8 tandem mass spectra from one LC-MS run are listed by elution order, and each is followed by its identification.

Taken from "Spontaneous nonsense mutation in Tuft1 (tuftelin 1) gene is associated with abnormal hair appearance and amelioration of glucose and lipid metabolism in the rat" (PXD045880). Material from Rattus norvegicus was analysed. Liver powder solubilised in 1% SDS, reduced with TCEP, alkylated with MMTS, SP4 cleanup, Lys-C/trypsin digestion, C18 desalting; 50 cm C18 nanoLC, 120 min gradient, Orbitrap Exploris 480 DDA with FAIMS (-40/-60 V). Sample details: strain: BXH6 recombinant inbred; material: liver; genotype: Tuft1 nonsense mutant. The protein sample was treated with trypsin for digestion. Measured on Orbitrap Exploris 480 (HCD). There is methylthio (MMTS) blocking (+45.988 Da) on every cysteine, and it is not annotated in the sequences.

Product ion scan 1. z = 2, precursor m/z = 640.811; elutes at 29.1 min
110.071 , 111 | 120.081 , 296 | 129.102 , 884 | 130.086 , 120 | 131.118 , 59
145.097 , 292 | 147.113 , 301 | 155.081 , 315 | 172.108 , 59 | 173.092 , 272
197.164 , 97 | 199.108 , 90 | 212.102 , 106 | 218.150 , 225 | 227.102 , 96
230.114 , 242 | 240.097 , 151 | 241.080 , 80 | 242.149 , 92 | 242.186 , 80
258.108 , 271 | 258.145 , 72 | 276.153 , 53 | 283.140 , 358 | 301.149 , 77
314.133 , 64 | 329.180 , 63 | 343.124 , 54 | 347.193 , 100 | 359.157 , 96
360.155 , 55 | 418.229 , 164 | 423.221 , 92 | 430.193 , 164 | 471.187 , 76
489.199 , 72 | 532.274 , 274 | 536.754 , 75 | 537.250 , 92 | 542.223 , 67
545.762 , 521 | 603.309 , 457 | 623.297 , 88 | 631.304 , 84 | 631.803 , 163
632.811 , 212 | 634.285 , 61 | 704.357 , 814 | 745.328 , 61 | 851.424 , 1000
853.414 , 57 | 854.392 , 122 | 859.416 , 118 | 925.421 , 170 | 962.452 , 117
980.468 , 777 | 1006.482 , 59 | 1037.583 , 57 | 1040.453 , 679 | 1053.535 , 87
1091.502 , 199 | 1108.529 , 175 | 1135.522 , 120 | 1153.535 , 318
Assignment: ATQEFTANAEAK
Confidence: 99%
Explained intensity: 70% | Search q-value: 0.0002 | Source protein: N-acetylneuraminate lyase (Npl, Q66H59)
Interpreted peaks:
120.081	immonium F
129.102	y1-H2O
130.086	y1-NH3
145.097	a2
147.113	y1
155.081	b2-H2O
173.092	b2
212.102	int(TQ-H2O)
218.150	y2
230.114	int(TQ)
240.097	int(QE-H2O)
258.108	int(QE)
283.140	b3-H2O
301.149	b3
329.180	y3-H2O
347.193	y3
359.157	int(TQE)
418.229	y4
430.193	b4
532.274	y5
545.762	y10-H2O++
603.309	y6
631.803	p-H2O++
704.357	y7
851.424	y8
962.452	y9-H2O
980.468	y9
1091.502	y10-NH3
1108.529	y10
Another precursor seems to contribute: KIDASQTDFEK, 2+, precursor 641.32. Ions: b2 242.186, y2 276.153, y3 423.221, y7 854.392, b8 859.416, y8 925.421, b9 1006.482, y9 1040.453, b10 1135.522, y10 1153.535

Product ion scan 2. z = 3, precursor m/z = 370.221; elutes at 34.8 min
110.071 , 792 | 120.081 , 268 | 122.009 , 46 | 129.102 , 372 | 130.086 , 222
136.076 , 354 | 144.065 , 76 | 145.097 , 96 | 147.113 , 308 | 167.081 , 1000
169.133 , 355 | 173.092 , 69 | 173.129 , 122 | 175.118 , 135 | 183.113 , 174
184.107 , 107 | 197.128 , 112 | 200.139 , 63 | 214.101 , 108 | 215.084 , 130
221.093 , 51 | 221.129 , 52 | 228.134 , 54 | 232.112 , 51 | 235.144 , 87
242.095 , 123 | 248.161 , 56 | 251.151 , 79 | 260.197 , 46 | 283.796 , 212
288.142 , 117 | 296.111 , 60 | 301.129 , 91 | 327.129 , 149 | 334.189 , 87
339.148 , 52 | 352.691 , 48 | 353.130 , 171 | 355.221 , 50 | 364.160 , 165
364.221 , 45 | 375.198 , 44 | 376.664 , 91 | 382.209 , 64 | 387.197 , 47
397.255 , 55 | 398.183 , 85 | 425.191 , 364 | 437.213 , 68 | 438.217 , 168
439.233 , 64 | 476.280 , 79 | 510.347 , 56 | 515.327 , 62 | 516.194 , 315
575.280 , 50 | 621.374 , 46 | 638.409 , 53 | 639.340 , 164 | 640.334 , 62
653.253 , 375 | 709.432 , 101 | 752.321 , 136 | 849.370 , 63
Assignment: QVTAAQLHLK
Confidence: 99%
Explained intensity: 24% | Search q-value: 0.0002 | Source protein: Large ribosomal subunit protein uL13m (Mrpl13, F7FDQ1)
Interpreted peaks:
110.071	immonium H
129.102	y1-H2O
130.086	y1-NH3
147.113	y1
200.139	a2
228.134	b2
260.197	y2
355.221	y6++
364.221	p-H2O+++
382.209	b4-H2O
397.255	y3
510.347	y4
621.374	y5-NH3
709.432	y6
Another precursor seems to contribute: QMPVHYGCK, 3+, precursor 370.16. Ions: y2 296.111, y3 353.130, y4 516.194, y5 653.253, y6 752.321, y7 849.370

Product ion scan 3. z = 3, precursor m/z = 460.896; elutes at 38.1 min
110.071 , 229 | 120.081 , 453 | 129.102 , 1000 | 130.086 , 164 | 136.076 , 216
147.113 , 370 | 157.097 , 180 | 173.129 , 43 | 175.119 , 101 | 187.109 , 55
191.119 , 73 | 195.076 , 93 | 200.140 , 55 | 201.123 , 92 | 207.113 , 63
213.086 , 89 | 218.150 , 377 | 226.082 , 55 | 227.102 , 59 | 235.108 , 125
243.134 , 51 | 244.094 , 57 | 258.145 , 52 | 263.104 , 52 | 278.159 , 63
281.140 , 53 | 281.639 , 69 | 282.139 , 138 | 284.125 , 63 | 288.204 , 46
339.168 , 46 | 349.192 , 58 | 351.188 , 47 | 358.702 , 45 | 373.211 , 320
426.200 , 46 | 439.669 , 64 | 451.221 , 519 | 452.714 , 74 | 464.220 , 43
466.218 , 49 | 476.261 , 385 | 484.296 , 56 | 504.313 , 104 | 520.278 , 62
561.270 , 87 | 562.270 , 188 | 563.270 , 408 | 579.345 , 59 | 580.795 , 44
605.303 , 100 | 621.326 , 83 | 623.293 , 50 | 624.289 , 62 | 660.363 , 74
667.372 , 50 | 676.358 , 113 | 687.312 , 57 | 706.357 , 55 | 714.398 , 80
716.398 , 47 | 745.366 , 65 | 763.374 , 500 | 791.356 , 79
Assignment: IKEEMETFPEK
Confidence: 90%
Explained intensity: 30% | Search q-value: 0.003 | Source protein: Proteasome assembly chaperone 4 (Psmg4, F7F2U9)
Interpreted peaks:
120.081	immonium F
129.102	y1-H2O
130.086	y1-NH3
147.113	y1
187.109	y3++
258.145	y2-H2O
373.211	y3
520.278	y4
621.326	y5

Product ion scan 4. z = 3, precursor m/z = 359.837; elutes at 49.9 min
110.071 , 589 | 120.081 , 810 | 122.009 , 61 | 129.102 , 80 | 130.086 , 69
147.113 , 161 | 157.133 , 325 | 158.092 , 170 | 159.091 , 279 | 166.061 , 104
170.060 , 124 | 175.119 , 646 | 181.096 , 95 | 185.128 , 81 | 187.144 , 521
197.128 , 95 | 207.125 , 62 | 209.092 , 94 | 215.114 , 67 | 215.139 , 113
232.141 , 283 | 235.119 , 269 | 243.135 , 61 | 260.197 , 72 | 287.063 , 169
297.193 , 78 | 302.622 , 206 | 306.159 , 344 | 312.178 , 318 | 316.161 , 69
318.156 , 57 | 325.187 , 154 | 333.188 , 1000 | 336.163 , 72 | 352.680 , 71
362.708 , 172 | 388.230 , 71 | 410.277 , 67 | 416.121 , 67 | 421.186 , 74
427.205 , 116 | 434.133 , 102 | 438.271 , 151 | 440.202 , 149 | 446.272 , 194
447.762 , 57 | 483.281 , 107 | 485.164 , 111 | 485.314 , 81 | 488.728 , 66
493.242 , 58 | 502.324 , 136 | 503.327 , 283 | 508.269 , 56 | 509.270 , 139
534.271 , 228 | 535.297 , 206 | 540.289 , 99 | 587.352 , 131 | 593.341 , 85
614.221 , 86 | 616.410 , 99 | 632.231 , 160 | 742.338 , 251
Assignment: TPHCFLTGR
Confidence: 99%
Explained intensity: 55% | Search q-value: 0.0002 | Source protein: Isoaspartyl peptidase/L-asparaginase (Asrgl1, Q8VI04)
Interpreted peaks:
110.071	immonium H
120.081	immonium F
158.092	y1-NH3
175.119	y1
181.096	b2-H2O
187.144	int(LT-CO)
197.128	int(LT-H2O)
207.125	int(PH-CO)
215.114	y2-NH3
215.139	int(LT)
232.141	y2
235.119	int(PH)
287.063	int(HC)
316.161	y3-NH3
318.156	b3-H2O
333.188	y3
336.163	b3
434.133	int(HCF)
440.202	y7++
446.272	y4
485.164	b4
488.728	y8++
593.341	y5
614.221	b5-H2O
632.231	b5
742.338	y6

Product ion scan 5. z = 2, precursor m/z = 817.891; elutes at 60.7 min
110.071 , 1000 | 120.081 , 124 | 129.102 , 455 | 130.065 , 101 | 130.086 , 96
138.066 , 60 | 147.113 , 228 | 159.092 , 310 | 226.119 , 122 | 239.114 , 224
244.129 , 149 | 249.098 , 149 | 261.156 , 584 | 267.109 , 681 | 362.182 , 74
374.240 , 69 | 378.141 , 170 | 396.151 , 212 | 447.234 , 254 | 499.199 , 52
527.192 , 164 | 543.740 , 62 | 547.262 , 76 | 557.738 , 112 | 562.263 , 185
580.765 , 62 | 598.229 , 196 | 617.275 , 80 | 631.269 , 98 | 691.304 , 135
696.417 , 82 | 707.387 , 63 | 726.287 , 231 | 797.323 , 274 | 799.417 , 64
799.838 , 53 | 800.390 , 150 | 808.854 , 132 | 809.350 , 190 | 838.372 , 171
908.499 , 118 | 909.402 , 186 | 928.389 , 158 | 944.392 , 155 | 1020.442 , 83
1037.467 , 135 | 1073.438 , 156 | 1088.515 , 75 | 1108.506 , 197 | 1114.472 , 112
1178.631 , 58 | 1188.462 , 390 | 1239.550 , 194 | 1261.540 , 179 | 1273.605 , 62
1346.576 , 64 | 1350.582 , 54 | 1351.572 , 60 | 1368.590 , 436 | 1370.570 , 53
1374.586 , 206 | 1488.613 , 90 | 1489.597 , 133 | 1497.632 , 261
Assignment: (pyro)-QLHGQHEDWFINK
Confidence: 99%
Explained intensity: 36% | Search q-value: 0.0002 | Source protein: Deoxyguanosine kinase (Dguok, D3ZDE4)
Interpreted peaks:
110.071	immonium H
120.081	immonium F
129.102	y1-H2O
130.086	y1-NH3
147.113	y1
159.092	immonium W
244.129	y2-NH3
261.156	y2
362.182	b3
374.240	y3
547.262	b5
557.738	b9++
631.269	b10++
707.387	y5
928.389	b8
1088.515	y8
1114.472	b9
1261.540	b10
1273.605	y10
Another precursor seems to contribute: HEEMAQAFEDWNK, 2+, precursor 817.85. Ions: b2 267.109, b3 396.151, y3 447.234, b4 527.192, y4 562.263, b5 598.229, y5 691.304, b6 726.287, b7 797.323, y6 838.372, b8 944.392, y8 1037.467, b9 1073.438, y9 1108.506, b10 1188.462, y10 1239.550, y11 1368.590, y12 1497.632

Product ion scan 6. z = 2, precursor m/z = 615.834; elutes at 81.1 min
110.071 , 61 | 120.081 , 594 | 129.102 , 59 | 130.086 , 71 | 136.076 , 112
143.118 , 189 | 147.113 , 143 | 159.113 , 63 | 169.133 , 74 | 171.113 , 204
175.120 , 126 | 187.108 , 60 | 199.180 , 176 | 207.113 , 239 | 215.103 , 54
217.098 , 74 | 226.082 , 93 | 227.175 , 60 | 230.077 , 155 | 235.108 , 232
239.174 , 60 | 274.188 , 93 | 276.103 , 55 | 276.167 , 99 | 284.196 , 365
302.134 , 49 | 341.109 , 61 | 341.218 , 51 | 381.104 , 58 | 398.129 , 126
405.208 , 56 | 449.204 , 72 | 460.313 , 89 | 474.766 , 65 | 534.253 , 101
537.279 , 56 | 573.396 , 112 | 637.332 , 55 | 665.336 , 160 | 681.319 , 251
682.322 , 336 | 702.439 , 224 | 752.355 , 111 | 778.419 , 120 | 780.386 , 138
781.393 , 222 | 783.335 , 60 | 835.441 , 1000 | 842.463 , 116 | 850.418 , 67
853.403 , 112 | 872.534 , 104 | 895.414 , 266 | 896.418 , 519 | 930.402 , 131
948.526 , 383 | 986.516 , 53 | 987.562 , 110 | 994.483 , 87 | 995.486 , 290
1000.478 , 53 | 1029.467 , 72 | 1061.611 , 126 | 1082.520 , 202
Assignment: ENDGLEISLIK
Confidence: 90%
Explained intensity: 12% | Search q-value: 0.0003 | Source protein: NudC domain-containing protein 1 (Nudcd1, A0A9K3Y8F7)
Interpreted peaks:
129.102	y1-H2O
130.086	y1-NH3
147.113	y1
226.082	b2-H2O
341.109	b3-H2O
398.129	b4-H2O
460.313	y4
573.396	y5
702.439	y6
872.534	y8
987.562	y9
Another precursor seems to contribute: FSVDVFEETR, 2+, precursor 614.80. Ions: y1 175.120, b2 235.108, y2 276.167, y3 405.208, b4 449.204, y4 534.253, y5 681.319, y6 780.386, y7 895.414, y8 994.483

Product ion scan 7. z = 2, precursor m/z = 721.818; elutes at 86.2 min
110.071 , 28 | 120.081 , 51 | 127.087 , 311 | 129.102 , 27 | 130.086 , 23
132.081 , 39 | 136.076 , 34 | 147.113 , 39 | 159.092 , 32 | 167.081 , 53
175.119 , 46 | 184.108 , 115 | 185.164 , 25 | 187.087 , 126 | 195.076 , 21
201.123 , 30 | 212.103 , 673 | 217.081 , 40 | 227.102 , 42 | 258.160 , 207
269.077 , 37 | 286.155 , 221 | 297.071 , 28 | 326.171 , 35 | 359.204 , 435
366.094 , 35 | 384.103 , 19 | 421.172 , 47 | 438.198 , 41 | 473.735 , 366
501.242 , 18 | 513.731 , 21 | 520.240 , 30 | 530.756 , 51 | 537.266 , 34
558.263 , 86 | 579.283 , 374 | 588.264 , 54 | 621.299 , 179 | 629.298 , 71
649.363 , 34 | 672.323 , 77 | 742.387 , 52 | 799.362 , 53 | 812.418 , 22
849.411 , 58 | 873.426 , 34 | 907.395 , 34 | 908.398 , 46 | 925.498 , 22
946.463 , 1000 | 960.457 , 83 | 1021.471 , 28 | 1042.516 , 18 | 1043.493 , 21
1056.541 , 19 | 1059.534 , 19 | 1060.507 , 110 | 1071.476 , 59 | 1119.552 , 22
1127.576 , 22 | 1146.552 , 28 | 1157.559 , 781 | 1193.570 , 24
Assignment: CFSVSMLAGPNDR
Confidence: 90%
Explained intensity: 9% | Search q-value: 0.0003 | Source protein: Ubiquitin recognition factor in ER-associated degradation protein 1 (Ufd1, Q9ES53)
Interpreted peaks:
120.081	immonium F
175.119	y1
269.077	a2
297.071	b2
366.094	b3-H2O
384.103	b3
501.242	y4
558.263	y5
629.298	y6
742.387	y7
873.426	y8
960.457	y9
1042.516	y10-NH3
1059.534	y10
1146.552	y11

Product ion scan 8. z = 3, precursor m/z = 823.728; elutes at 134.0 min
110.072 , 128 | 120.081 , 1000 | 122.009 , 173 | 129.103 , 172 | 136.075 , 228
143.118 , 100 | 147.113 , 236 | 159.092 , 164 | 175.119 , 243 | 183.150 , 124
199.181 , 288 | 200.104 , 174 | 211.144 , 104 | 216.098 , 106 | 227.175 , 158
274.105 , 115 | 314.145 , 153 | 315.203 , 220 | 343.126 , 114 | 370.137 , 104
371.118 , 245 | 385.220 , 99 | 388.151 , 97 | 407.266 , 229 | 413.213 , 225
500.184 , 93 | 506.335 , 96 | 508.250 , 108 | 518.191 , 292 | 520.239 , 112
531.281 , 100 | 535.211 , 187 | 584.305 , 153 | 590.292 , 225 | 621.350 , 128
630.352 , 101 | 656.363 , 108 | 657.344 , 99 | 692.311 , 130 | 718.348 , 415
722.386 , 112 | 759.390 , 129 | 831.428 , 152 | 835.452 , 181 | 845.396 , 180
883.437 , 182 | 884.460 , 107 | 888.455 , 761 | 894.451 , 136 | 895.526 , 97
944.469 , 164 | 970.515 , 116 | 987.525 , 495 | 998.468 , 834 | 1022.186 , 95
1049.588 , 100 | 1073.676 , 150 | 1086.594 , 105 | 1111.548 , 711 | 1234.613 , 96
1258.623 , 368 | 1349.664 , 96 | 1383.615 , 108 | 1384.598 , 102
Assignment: LLGDASVSFTENCVVGIQANTER
Confidence: 90%
Explained intensity: 33% | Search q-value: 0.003 | Source protein: Fumarate hydratase, mitochondrial (Fh, P14408)
Interpreted peaks:
120.081	immonium F
175.119	y1
199.181	a2
227.175	b2
274.105	int(DAS)
314.145	int(QAN)
590.292	y5
656.363	b7
718.348	y6
831.428	y7
888.455	y8
987.525	y9
1086.594	y10
1234.613	b12